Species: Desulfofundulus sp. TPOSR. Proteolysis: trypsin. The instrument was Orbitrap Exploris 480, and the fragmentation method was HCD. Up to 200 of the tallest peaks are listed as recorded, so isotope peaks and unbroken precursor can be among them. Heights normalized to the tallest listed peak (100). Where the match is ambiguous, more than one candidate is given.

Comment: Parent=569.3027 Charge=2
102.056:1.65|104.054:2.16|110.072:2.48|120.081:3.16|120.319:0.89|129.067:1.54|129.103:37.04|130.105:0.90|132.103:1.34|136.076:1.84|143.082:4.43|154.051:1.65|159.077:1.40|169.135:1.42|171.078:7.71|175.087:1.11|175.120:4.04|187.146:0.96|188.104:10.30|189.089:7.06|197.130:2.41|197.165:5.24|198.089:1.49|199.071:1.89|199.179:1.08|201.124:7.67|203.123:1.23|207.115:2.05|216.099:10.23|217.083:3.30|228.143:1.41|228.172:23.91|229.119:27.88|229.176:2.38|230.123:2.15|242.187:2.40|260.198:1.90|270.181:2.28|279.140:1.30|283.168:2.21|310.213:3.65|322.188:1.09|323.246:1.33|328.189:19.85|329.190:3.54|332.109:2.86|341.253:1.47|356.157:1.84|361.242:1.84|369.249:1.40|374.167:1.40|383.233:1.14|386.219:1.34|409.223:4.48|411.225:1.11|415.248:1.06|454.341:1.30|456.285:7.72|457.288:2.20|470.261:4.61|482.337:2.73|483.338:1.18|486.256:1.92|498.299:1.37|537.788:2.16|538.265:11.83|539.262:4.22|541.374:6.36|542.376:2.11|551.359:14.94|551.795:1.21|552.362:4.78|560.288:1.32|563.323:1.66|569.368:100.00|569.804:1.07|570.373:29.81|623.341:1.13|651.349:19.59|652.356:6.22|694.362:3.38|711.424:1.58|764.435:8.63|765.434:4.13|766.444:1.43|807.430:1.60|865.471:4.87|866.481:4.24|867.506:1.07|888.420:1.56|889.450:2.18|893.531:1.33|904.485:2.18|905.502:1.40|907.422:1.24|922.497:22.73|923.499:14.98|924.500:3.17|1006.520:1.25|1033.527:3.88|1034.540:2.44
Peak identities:
175.120 → y1
322.188 → y2
409.223 → y3
538.265 → y4
651.349 → y5
764.435 → y6
865.471 → y7
922.497 → y8
216.099 → b2
374.167 → b4
904.485 → y8-H2O
1006.520 → y9-NH3
198.089 → b2-H2O
199.071 → b2-NH3
356.157 → b4-H2O
188.104 → a2
560.288 → precursor-H2O²⁺
102.056 → E immonium
120.081 → F immonium
652.356 → y5 iso1
765.434 → y6 iso1
766.444 → y6 iso2
866.481 → y7 iso1
923.499 → y8 iso1
924.500 → y8 iso2
Interpretation: NTGTLLESFR [0.99]
Chemical formula: C49H80N14O17
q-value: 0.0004
Protein: Serine/threonine protein kinase (SAMN02745219_01084, A0A1M6E0S9)
Precursor neutral mass: 1136.591 Da
Specificity: one end was not made by the enzyme
Order taken from the database: N1-T2